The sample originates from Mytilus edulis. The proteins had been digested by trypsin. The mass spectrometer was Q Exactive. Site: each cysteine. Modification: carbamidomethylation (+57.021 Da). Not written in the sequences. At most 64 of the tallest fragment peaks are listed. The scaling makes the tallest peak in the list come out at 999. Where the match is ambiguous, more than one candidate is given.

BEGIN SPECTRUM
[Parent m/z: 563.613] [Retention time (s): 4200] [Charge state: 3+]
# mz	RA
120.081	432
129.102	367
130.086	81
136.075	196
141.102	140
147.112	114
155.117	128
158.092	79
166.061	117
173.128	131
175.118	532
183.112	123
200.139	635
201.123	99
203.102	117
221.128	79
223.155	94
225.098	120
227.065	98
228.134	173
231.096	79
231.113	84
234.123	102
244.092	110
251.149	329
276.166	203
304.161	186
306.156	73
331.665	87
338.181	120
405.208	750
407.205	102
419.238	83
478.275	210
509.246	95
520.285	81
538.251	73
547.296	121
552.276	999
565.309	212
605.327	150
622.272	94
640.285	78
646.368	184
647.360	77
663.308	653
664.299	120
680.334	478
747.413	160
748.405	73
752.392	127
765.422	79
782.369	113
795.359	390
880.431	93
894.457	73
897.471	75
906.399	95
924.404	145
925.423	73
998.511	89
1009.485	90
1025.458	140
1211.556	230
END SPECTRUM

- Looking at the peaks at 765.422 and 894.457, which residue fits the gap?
  Delta = 129.035; match: glutamate (E) (residue mass 129.043).

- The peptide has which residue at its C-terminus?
  R, that is, arginine.

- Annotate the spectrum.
  552.28 [y4]; 405.21 [y3]; 663.31 [y5-NH3]; 200.14 [a2]; 175.12 [y1]; 680.33 [y5]; 120.08 [imm(F)]; 795.36 [y6]; 251.15 [internal IH]; 1211.56 [y10]; 565.31 [b5]; 478.28 [b4]; 304.16 [y2]; 646.37 [b6-H2O]; 228.13 [b2]; 747.41 [b7-H2O]; 924.40 [y7]; 1025.46 [y8]; 173.13 [internal VT-CO]; 183.11 [internal VT-H2O]; 547.30 [b5-H2O]; 225.10 [internal HS]; 338.18 [internal IHS]; 203.10 [internal TE-CO]; 244.09 [internal DQ]; 201.12 [internal VT]; 906.40 [y7-H2O]; 223.16 [internal IH-CO]; 1009.49 [b9]; 331.67 [y5-H2O++]; 765.42 [b7]; 158.09 [y1-NH3]; 231.10 [internal TE]; 894.46 [b8]

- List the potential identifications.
  NIIHSVTEDQFTER 99%

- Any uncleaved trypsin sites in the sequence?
  No missed sites.